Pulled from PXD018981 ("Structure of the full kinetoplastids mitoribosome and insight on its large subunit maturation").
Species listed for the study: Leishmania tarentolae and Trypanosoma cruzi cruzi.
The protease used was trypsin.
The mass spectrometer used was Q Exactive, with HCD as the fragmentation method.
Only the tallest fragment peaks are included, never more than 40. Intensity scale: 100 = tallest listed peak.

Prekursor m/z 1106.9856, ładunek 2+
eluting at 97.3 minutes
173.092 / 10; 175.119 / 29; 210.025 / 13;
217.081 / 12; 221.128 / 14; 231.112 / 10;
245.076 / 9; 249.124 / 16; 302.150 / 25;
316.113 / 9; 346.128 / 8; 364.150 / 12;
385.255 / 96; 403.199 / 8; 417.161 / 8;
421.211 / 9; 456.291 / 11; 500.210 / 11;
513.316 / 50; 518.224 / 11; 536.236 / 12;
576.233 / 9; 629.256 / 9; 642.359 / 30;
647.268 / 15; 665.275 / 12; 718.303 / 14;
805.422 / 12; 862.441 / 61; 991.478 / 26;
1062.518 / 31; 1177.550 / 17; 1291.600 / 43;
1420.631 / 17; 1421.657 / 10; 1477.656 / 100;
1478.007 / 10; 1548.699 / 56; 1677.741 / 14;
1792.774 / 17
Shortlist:
  ATFTDEAGENDAEGYEGAPLR, almost certain
Precursor mass error: +0.5 ppm
Share of listed intensity explained: 92%
Bond coverage: 17 of 20
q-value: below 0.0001
Protein: rRNA adenine N(6)-methyltransferase (LtaPh_3508900, A0A640KTY2)
Position in protein: 349-369
Protein's organism: Leishmania tarentolae
Observed mass: 2211.957 Da
Order not fixed by the main ion series: A1-T2, F3-T4, P19-L20
Annotation: y1 = 175.119 | y3 = 385.255 | y4 = 456.291 | y5 = 513.316 | y6 = 642.359 | y7 = 805.422 | y8 = 862.441 | y9 = 991.478 | y10 = 1062.518 | y11 = 1177.550 | y12 = 1291.600 | y13 = 1420.631 | y14 = 1477.656 | y15 = 1548.699 | y16 = 1677.741 | y17 = 1792.774 | b2 = 173.092 | b4 = 421.211 | b5 = 536.236 | b6 = 665.275 | b3-H2O = 302.150 | b4-H2O = 403.199 | b5-H2O = 518.224 | b6-H2O = 647.268 | b7-H2O = 718.303 | internal TD = 217.081 | internal TF-CO = 221.128 | internal TF-H2O = 231.112 | internal DE = 245.076 | internal TF = 249.124 | internal DEA = 316.113 | internal FTD = 364.150 | internal TDEA = 417.161